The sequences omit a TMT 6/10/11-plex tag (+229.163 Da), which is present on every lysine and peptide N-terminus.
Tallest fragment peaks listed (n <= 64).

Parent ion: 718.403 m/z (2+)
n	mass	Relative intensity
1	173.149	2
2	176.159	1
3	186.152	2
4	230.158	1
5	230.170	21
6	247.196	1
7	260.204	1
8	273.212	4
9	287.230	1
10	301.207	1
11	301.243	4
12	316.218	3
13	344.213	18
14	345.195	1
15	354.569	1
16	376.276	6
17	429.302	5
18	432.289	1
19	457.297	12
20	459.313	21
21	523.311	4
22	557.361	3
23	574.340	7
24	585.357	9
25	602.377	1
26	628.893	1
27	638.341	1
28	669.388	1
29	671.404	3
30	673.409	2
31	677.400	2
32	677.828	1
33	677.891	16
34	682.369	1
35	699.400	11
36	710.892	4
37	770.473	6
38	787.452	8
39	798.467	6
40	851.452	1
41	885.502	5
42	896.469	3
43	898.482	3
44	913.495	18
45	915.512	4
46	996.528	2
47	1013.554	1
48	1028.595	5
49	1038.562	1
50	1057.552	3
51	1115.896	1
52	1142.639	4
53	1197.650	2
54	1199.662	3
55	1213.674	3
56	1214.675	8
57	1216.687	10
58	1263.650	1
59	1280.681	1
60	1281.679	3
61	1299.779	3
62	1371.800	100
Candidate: NLQNVDM[Oxidation]K [99%]
PTMs: oxidation on M7
Chemical formula: C55[13C]8H108N14[15N]2O19S
Calculated mass: 1434.7906 Da
Share of listed intensity explained: 49%
Cleavages seen: 7 of 7
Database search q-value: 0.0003
Source protein: CD44 antigen (CD44, A0A8I3PCF8)
Organism: Canis lupus
Peak identities: cleaved tag (230.17), a1 (316.22), b1 (344.21), y1 (376.28), a2 (429.30), b2 (457.30), y2-64 (459.31), y2 (523.31), a3 (557.36), y3-64 (574.34), b3 (585.36), y3 (638.34), a4 (671.40), y4-64 (673.41), b4-17 (682.37), b4 (699.40), a5 (770.47), y5-64 (787.45), b5 (798.47), y5 (851.45), a6 (885.50), b6-17 (896.47), b6 (913.50), y6-64 (915.51), b7-64 (996.53), y7-64 (1028.60)

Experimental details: The sample was obtained from Canis lupus familiaris. The enzyme used for digestion was trypsin. Mass spectrometer used: Orbitrap Fusion Lumos.